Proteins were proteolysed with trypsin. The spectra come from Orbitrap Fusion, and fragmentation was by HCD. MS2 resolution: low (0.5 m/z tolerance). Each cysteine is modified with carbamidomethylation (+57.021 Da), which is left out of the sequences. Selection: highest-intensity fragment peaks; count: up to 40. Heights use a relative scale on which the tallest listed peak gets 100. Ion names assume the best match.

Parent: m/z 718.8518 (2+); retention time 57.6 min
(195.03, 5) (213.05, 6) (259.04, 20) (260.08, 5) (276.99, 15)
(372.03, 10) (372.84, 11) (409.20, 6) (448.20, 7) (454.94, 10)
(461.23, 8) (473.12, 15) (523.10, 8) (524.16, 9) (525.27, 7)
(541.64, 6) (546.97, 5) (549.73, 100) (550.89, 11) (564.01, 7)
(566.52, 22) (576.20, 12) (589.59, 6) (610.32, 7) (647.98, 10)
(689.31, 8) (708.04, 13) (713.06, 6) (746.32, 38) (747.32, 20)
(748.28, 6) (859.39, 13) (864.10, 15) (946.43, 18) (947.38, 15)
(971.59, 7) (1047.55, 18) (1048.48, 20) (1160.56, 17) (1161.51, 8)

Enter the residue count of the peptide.
13 amino acid residues.

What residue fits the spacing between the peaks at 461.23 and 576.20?
Taking the difference yields 114.97, in agreement with aspartate (D), residue mass 115.03.

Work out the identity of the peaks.
461.23 = y4, 576.20 = y5 +D, 689.31 = y6 +I, 746.32 = y7 +G, 859.39 = y8 +L, 946.43 = y9 +S, 1047.55 = y10 +T, 524.16 = y10(2+), 1160.56 = y11 +L, 276.99 = b2 +EM[+15.9949], 748.28 = b7, 259.04 = b2-H2O, 372.03 = b3-H2O, 473.12 = b4-H2O, 747.32 = y7 iso1, 1161.51 = y11 iso1

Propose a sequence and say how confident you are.
EM[+15.9949]LTSLGIDENAK [high]

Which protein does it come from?
ABC transporter, ATP-binding protein (HMPREF0389_01510, D6GTS1), residues 115 to 127.

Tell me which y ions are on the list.
y4, y5, y6, y7, y8, y9, y10 and y11.

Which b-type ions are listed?
b2 and b7.

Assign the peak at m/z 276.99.
m/z 276.99 represents b2, namely the first 2 residues (EM), charge 1+.